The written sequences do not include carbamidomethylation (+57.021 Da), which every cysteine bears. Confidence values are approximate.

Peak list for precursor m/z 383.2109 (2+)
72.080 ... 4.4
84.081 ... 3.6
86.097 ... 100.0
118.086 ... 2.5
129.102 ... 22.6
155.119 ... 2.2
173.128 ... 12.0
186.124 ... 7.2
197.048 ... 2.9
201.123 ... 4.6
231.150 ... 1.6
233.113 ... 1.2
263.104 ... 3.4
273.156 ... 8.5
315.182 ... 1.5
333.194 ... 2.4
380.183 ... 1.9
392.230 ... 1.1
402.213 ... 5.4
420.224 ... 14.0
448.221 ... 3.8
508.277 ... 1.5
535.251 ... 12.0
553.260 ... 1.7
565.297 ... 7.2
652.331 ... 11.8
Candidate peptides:
* LSGKFDV - 99%
Theoretical neutral mass: 764.4069 Da | Mass error: +0.5 ppm | Share of listed intensity explained: 79% | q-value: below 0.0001 | Protein's organism: Sordaria macrospora | Observed mass: 764.407 Da | Stretches of unproven order: none
Interpreted peaks: 118.086 is y1, 233.113 is y2, 380.183 is y3, 508.277 is y4, 565.297 is y5, 652.331 is y6, 201.123 is b2, 173.128 is a2, 186.124 is int. GK, 263.104 is int. FD, 273.156 is int. SGK, 333.194 is int. GKF, 420.224 is int. SGKF, 448.221 is int. GKFD, 72.080 is imm. V, 84.081 is imm. K-17, 86.097 is imm. L/I

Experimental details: Sample source (organism): Sordaria macrospora. The sample: strain: R19027 (wild type); genotype: wild type; genome: PRJNA391581; material: mycelium; time: 7 days; medium: BMM liquid medium; method: trypsin digestion, pH 8. Proteolysis: trypsin.